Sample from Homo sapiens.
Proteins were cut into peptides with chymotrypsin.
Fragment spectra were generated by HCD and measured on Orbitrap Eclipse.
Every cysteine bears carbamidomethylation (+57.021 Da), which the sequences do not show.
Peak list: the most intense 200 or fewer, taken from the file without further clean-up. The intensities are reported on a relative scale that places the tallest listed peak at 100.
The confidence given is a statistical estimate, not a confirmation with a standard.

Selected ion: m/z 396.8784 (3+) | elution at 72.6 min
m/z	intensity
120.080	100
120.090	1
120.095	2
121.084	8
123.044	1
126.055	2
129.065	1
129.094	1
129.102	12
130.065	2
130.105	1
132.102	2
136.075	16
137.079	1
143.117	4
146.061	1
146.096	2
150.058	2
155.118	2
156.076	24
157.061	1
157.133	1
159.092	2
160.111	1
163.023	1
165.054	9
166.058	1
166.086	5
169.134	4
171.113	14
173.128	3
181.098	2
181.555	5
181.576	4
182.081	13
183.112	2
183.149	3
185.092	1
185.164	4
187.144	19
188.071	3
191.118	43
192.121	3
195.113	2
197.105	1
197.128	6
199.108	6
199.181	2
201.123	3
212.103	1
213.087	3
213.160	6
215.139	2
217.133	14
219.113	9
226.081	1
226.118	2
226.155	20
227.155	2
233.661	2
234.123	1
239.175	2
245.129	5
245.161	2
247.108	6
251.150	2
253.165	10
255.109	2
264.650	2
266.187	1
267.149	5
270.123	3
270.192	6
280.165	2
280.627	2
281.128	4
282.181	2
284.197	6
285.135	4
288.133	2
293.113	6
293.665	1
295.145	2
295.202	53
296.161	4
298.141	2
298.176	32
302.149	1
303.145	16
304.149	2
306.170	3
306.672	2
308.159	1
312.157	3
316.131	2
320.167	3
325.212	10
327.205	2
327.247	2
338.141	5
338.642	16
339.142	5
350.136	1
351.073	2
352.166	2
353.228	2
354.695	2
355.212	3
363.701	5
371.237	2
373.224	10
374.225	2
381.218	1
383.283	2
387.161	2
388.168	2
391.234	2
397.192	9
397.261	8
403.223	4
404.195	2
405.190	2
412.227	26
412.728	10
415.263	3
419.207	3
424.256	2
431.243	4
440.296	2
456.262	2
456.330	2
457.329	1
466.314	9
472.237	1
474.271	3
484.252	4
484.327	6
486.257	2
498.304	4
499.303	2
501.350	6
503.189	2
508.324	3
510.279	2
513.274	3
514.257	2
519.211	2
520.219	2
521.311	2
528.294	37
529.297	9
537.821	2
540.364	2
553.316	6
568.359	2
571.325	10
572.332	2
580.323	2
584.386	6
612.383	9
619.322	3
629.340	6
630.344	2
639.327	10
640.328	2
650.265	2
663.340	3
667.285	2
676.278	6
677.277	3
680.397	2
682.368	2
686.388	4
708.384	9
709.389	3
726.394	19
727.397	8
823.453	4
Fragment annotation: [(156.076, "y1+"), (303.145, "y2+"), (431.243, "y3+"), (528.294, "y4+"), (264.650, "y4++"), (629.340, "y5+"), (726.394, "y6+"), (363.701, "y6++"), (823.453, "y7+"), (412.227, "y7++"), (219.113, "b2+"), (285.135, "y2-H2O+"), (510.279, "y4-H2O+"), (306.170, "y5-H2O++"), (708.384, "y6-H2O+"), (354.695, "y6-H2O++"), (403.223, "y7-H2O++"), (191.118, "a2+"), (296.161, "internal PPT"), (327.205, "internal TPK"), (373.224, "internal PKF"), (424.256, "internal PTPK"), (474.271, "internal TPKF"), (521.311, "internal PPTPK"), (571.325, "internal PTPKF"), (120.080, "imm(F)"), (121.084, "imm(F) iso1"), (192.121, "a2+ iso1"), (304.149, "y2+ iso1"), (306.672, "y5-H2O++ iso1"), (374.225, "internal PKF iso1"), (412.728, "y7++ iso1"), (529.297, "y4+ iso1"), (572.332, "internal PTPKF iso1"), (630.344, "y5+ iso1"), (709.389, "y6-H2O+ iso1"), (727.397, "y6+ iso1")]
Best candidate: AFFPPTPKFH
Match confidence: 0.99
Elemental formula: C61H81N13O12 | Precursor error: +0.5 ppm | Intensity explained: 40% | Organism: Homo sapiens | Stretches of unproven order: A1-F2